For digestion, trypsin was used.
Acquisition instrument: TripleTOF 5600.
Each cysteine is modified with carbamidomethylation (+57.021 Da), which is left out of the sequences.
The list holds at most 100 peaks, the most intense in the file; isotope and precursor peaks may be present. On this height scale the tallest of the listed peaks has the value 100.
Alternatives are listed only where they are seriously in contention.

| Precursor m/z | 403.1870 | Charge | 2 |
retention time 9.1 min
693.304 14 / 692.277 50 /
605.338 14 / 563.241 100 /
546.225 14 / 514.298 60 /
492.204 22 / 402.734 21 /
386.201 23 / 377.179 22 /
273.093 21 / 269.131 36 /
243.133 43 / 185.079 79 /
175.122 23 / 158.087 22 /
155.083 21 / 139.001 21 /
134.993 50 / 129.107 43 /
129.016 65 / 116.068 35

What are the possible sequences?
IEADSDR, 0.99

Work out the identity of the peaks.
- y5, 563.241
- y6, 692.277
- b2, 243.133
- y1, 175.122
- y3, 377.179
- y4, 492.204
- y5-NH3, 546.225

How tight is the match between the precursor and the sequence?
m/z (calc) = 403.1880; error = -2.4 ppm.